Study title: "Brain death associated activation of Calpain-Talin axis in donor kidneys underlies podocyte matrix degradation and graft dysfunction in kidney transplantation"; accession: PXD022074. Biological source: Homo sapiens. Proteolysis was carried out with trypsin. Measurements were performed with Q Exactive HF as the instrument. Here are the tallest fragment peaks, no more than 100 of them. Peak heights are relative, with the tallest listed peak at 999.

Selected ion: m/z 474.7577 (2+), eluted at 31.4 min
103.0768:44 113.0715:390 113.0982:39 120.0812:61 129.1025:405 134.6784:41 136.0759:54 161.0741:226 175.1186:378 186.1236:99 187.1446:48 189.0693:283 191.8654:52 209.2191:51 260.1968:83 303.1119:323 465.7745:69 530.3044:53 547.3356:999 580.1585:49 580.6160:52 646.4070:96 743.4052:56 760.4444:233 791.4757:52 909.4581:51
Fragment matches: 547.3356 = y4, 175.1186 = y1, 303.1119 = b3, 189.0693 = b2, 760.4444 = y6, 161.0741 = a2, 646.4070 = y5, 120.0812 = imm F, 530.3044 = y4-NH3
Plausible peptides:
1. GMNVPFKR 99%
Modified residues: none; Elemental formula: C42H69N13O10S; Share of listed intensity explained: 62%; Protein match: Ragulator complex protein LAMTOR4 (LAMTOR4, Q0VGL1); Location: 58-65; Taxon: Homo sapiens; Precursor neutral mass: 947.501 Da; Residues whose order the peaks leave open: G1-M2, P5-K7